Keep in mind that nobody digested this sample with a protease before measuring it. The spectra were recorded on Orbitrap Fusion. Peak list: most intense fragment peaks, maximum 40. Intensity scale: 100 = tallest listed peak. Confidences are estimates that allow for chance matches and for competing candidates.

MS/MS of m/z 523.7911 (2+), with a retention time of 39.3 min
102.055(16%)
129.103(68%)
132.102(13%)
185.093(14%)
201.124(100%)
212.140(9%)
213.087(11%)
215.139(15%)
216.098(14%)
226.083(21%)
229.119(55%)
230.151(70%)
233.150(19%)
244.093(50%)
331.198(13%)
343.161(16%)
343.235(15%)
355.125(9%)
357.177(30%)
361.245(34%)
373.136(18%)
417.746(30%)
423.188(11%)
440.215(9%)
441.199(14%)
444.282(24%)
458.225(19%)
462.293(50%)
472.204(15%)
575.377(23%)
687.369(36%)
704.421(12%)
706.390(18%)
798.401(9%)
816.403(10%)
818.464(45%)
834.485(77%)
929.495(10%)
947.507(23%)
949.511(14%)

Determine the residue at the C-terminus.
Leucine or isoleucine, written L/I.

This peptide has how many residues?
9 residues long.

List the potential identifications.
VENEITKTL - 0.99

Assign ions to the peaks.
- 102.055: imm E
- 132.102: y1
- 201.124: a2
- 212.140: internal TK-H2O
- 215.139: y2-H2O
- 216.098: internal EN-CO
- 226.083: internal EN-H2O
- 229.119: b2
- 230.151: internal TK
- 233.150: y2
- 244.093: internal EN
- 331.198: internal TKT
- 343.161: b3
- 343.235: y3-H2O
- 355.125: internal ENE-H2O
- 357.177: internal NEI
- 361.245: y3
- 373.136: internal ENE
- 444.282: y4-H2O
- 458.225: internal NEIT
- 462.293: y4
- 472.204: b4
- 575.377: y5
- 704.421: y6
- 818.464: y7
- 929.495: y8-H2O
- 947.507: y8

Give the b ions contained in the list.
b2, b3 and b4.

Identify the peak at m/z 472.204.
The peak at m/z 472.204 is b4: the first 4 residues (VENE), charge 1+.

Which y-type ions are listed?
y1, y2, y3, y4, y5, y6, y7 and y8.